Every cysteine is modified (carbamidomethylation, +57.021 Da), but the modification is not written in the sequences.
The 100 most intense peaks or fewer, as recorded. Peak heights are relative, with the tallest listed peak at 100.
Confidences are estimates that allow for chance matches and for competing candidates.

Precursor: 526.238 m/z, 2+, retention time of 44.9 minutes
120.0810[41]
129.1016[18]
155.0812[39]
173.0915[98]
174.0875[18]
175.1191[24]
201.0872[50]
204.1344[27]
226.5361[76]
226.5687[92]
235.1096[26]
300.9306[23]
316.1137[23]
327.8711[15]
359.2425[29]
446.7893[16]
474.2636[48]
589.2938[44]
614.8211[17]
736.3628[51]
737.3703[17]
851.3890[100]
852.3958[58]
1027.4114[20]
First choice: AEDFDDALR
Probability: 0.99
Backbone bonds with an ion: 6 of 8; From protein: L-glutamate gamma-semialdehyde dehydrogenase (SAMN02745226_00308, A0A1M7RXH5); Precursor neutral mass: 1050.461 Da
Peak identities: 120.0810 imm. F; 173.0915 a2; 175.1191 y1; 201.0872 b2; 316.1137 b3; 359.2425 y3; 474.2636 y4; 589.2938 y5; 736.3628 y6; 737.3703 y6+i; 851.3890 y7; 852.3958 y7+i

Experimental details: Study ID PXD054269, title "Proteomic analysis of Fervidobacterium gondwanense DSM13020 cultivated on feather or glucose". The material is from Fervidobacterium gondwanense DSM 13020. Digestion of the proteins employed trypsin. Which instrument? Orbitrap Exploris 480.